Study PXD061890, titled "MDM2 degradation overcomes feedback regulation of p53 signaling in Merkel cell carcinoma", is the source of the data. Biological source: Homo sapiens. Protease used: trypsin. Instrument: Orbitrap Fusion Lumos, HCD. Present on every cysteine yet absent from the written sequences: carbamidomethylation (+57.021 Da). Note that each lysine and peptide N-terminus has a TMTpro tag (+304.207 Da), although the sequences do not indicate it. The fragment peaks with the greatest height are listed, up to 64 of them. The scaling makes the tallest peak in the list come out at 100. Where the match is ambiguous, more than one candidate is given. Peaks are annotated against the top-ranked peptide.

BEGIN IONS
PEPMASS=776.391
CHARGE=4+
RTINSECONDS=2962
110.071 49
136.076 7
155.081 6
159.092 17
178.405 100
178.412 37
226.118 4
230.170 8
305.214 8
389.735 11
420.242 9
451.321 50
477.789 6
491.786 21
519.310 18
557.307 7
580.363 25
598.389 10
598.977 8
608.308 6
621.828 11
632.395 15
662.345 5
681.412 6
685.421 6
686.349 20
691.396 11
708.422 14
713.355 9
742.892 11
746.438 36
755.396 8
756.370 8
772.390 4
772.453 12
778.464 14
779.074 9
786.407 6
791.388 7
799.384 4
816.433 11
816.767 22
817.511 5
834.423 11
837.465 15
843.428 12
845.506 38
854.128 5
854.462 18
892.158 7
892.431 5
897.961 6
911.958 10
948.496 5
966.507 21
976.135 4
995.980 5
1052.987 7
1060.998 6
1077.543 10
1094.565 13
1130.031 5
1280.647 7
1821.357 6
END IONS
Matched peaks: y_1 +K (451.321); y_2 +E (580.363); y_3 +Q (708.422); y_4 +E (837.465); y_5 +E (966.507); y_6 +Q (1094.565); y_7 +W (1280.647); y_14++ (1060.998); b_1 +D (420.242); b_2 +V (519.310); b_3 +I (632.395); b_4 +N (746.438); b_5 +V (845.506); b_6++ +H (491.786); b_7++ +M (557.307); b_8++ +E (621.828); b_9++ +E (686.349); b_10++ +L (742.892); b_11++ +S (786.407); b_12++ +N (843.428); b_13++ +H (911.958); b_13+++ (608.308); y_3-NH3 (691.396); y_5-H2O (948.496); y_6-NH3 (1077.543); b_12-H2O++ (834.423); a_5 (817.511); imm(H) (110.071); imm(W) (159.092); whole tag (305.214)
Putative IDs:
#1 DVINVHMEELSNHWQEEQEK - 99%
Chemical formula: C122[13C]14H210N32[15N]4O44S
Share of listed intensity explained: 56%
Bond coverage: 19 of 19
Neutral mass: 3101.535 Da
Residues whose order the peaks leave open: none